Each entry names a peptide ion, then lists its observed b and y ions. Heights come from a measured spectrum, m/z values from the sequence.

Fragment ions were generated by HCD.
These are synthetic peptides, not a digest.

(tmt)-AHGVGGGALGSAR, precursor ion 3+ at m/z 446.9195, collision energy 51
175.119 / 27 <y1>
219.637 / 100 <b2(2+)>
246.156 / 3 <y2>
248.147 / 27 <b3(2+)>
301.207 / 80 <b1>
326.192 / 5 <b5(2+)>
333.188 / 4 <y3>
354.703 / 4 <b6(2+)>
383.214 / 3 <b7(2+)>
390.210 / 23 <y4>
438.266 / 26 <b2>
495.288 / 38 <b3>
503.294 / 8 <y5>
574.331 / 3 <y6>
594.356 / 3 <b4>
631.352 / 3 <y7>
688.374 / 3 <y8>
745.395 / 7 <y9>

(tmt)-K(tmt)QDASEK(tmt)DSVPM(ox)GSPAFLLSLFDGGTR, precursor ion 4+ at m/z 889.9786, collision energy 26
390.210 / 18 <y4>
415.760 / 9 <b3(2+)>
505.237 / 18 <y5>
592.675 / 27 <b10(3+)>
652.305 / 45 <y6>
674.038 / 9 <b12(3+)>
697.377 / 27 <y13(2+)>
722.056 / 91 <b14(3+)>
765.389 / 27 <y7>
778.086 / 64 <b16(3+)>
827.108 / 91 <b17(3+)>
852.421 / 82 <y8>
864.803 / 100 <b18(3+)>
888.509 / 73 <b10(2+)>
891.448 / 36 <y17(2+)>
902.498 / 55 <b19(3+)>
931.508 / 27 <b20(3+)>
965.505 / 55 <y9>
1056.568 / 9 <b23(3+)>
1078.589 / 27 <y10>
1082.580 / 55 <b14(2+)>
1166.625 / 9 <b16(2+)>
1225.658 / 18 <y11>
1240.159 / 9 <b17(2+)>
1296.695 / 18 <y12>
1393.747 / 27 <y13>

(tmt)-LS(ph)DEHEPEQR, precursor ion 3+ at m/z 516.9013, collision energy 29
175.119 / 9 <y1>
265.140 / 8 <y4(2+)>
303.178 / 20 <y2>
398.191 / 16 <y6(2+)>
446.194 / 23 <b5(2+)>
462.712 / 37 <y7(2+)>
510.253 / 2 <b2>
510.715 / 23 <b6(2+)>
520.226 / 2 <y8(2+)>
529.273 / 100 <y4>
559.242 / 1 <b7(2+)>
623.763 / 5 <b8(2+)>
625.280 / 13 <b3>
658.315 / 27 <y5>
754.322 / 7 <b4>
795.374 / 1 <y6>
891.381 / 2 <b5>

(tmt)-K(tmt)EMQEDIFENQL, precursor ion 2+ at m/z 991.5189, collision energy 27
260.160 / 13 <y2>
374.203 / 17 <y3>
503.246 / 4 <y4>
587.428 / 8 <b1>
610.323 / 97 <b6(2+)>
650.314 / 11 <y5>
666.865 / 61 <b7(2+)>
716.471 / 8 <b2>
740.400 / 61 <b8(2+)>
763.398 / 4 <y6>
804.921 / 88 <b9(2+)>
847.511 / 6 <b3>
861.942 / 75 <b10(2+)>
925.972 / 100 <b11(2+)>
975.570 / 6 <b4>
1104.612 / 7 <b5>
1219.639 / 22 <b6>
1332.723 / 19 <b7>
1479.792 / 10 <b8>
1608.834 / 9 <b9>
1722.877 / 3 <b10>

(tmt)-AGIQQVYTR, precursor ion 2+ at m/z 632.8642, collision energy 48
175.119 / 89 <y1>
276.167 / 16 <y2>
301.207 / 39 <b1>
358.229 / 89 <b2>
439.230 / 13 <y3>
454.253 / 1 <y7(2+)>
471.313 / 100 <b3>
538.298 / 8 <y4>
599.371 / 72 <b4>
666.357 / 4 <y5>
727.430 / 39 <b5>
794.416 / 3 <y6>
826.498 / 5 <b6>
907.500 / 1 <y7>
964.521 / 5 <y8>

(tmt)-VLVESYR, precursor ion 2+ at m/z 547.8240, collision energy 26
175.119 / 63 <y1>
329.239 / 42 <b1>
338.182 / 4 <y2>
425.214 / 82 <y3>
442.323 / 21 <b2>
541.391 / 24 <b3>
554.257 / 7 <y4>
653.325 / 19 <y5>
670.434 / 100 <b4>
757.466 / 44 <b5>
766.409 / 55 <y6>
920.529 / 32 <b6>

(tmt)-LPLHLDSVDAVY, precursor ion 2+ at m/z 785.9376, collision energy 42
182.081 / 2 <y1>
281.150 / 1 <y2>
343.254 / 24 <b1>
440.307 / 8 <b2>
459.784 / 45 <b6(2+)>
503.300 / 18 <b7(2+)>
552.834 / 1 <b8(2+)>
553.391 / 100 <b3>
610.348 / 21 <b9(2+)>
690.450 / 21 <b4>
803.534 / 2 <b5>
918.561 / 3 <b6>
1219.688 / 1 <b9>

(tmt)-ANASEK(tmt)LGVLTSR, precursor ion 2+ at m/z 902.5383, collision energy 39
175.119 / 100 <y1>
262.151 / 9 <y2>
301.207 / 52 <b1>
363.199 / 16 <y3>
415.250 / 38 <b2>
476.283 / 16 <y4>
486.287 / 23 <b3>
530.314 / 18 <b6(2+)>
551.861 / 18 <y8(2+)>
573.319 / 16 <b4>
575.351 / 7 <y5>
586.856 / 12 <b7(2+)>
615.366 / 50 <b8(2+)>
632.373 / 21 <y6>
659.898 / 14 <y10(2+)>
664.901 / 46 <b9(2+)>
702.362 / 21 <b5>
721.443 / 34 <b10(2+)>
745.457 / 21 <y7>
752.438 / 12 <y12(2+)>
771.966 / 32 <b11(2+)>
815.482 / 7 <b12(2+)>
1059.620 / 12 <b6>
1102.715 / 18 <y8>
1172.704 / 11 <b7>
1229.725 / 12 <b8>
1231.757 / 9 <y9>
1318.789 / 12 <y10>
1328.794 / 7 <b9>
1389.826 / 9 <y11>
1503.869 / 11 <y12>

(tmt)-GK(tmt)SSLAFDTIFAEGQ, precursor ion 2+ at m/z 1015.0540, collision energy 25
147.076 / 4 <y1>
204.098 / 5 <y2>
333.140 / 4 <y3>
404.178 / 6 <y4>
551.246 / 13 <y5>
575.355 / 4 <b7(2+)>
632.869 / 32 <b8(2+)>
644.450 / 1 <b2>
664.330 / 2 <y6>
683.393 / 28 <b9(2+)>
739.935 / 64 <b10(2+)>
765.378 / 2 <y7>
813.469 / 71 <b11(2+)>
818.514 / 1 <b4>
848.987 / 73 <b12(2+)>
913.509 / 100 <b13(2+)>
931.598 / 4 <b5>
942.019 / 38 <b14(2+)>
1002.635 / 5 <b6>
1149.703 / 4 <b7>
1264.730 / 8 <b8>
1365.778 / 4 <b9>
1478.862 / 9 <b10>
1625.930 / 4 <b11>
1696.967 / 2 <b12>

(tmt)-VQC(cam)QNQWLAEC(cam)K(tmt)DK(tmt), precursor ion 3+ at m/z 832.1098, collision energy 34
329.239 / 44 <b1>
376.276 / 100 <y1>
457.297 / 33 <b2>
491.303 / 11 <y2>
504.799 / 33 <y4(2+)>
569.321 / 22 <y5(2+)>
604.839 / 22 <y6(2+)>
617.328 / 22 <b3>
661.381 / 22 <y7(2+)>
745.386 / 22 <b4>
754.421 / 22 <y8(2+)>
859.429 / 22 <b5>
987.488 / 33 <b6>
1060.027 / 33 <b13(2+)>
1083.545 / 11 <y13(2+)>
1137.634 / 11 <y5>
1173.567 / 11 <b7>
1208.671 / 22 <y6>

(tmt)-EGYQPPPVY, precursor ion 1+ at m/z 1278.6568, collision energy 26
359.213 / 2 <b1>
378.202 / 4 <y3>
416.234 / 1 <b2>
475.255 / 15 <y4>
572.308 / 61 <y5>
579.298 / 11 <b3>
700.366 / 1 <y6>
707.356 / 100 <b4>
804.409 / 19 <b5>
901.462 / 3 <b6>
1097.583 / 11 <b8>